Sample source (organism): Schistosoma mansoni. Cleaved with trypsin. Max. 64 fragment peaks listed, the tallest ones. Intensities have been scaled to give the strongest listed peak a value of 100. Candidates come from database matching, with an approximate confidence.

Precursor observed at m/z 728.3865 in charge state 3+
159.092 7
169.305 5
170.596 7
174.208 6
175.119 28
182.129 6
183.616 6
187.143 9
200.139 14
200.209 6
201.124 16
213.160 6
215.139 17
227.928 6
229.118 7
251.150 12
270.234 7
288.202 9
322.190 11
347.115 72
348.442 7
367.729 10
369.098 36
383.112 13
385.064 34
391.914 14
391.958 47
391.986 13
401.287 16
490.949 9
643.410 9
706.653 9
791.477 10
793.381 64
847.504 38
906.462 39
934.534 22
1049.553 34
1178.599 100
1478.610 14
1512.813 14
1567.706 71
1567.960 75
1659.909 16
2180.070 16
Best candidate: LHDIDAQLVEDSGFLELLR
Match probability: 0.99
PTMs: none | Molecular formula: C97H155N25O32 | Calculated mass: 2182.1270 Da | Share of listed intensity explained: 38% | Backbone bonds with an ion: 11 of 18 | Neutral mass: 2182.138 Da | Order not fixed by the main ion series: L1-H2, D3-Q7, G13-F14, L15-E16
Fragment ions:
| m/z | ion |
|---|---|
| 175.119 | y1 |
| 288.202 | y2 |
| 401.287 | y3 |
| 643.410 | y5 |
| 847.504 | y7 |
| 934.534 | y8 |
| 1049.553 | y9 |
| 1178.599 | y10 |
| 251.150 | b2 |
| 793.381 | b7 |
| 906.462 | b8 |